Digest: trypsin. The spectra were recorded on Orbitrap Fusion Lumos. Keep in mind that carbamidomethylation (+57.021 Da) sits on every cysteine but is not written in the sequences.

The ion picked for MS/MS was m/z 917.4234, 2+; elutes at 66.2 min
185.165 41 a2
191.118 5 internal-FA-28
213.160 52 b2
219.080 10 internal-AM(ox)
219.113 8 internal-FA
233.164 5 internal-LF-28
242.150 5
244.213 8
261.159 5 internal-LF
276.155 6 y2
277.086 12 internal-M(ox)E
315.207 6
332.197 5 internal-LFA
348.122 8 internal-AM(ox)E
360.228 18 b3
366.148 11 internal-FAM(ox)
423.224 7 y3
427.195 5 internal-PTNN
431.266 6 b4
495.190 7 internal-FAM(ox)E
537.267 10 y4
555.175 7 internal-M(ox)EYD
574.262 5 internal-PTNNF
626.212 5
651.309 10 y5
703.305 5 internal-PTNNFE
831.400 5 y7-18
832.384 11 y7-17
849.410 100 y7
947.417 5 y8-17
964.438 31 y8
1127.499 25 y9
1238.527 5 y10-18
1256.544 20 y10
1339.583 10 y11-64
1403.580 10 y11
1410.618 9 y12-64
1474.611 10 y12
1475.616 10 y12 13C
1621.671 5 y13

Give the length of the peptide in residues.
Length: 15 residues.

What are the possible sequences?
VLFAM(ox)EYDPTNNFEK, probability 0.99

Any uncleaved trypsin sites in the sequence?
Zero missed sites.

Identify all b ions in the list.
b2, b3 and b4.

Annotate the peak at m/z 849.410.
Peak m/z 849.410 -> y7: the last 7 residues (PTNNFEK), charge 1+.

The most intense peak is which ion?
m/z 849.410 is identified as y7, representing the last 7 residues (PTNNFEK), charge 1+.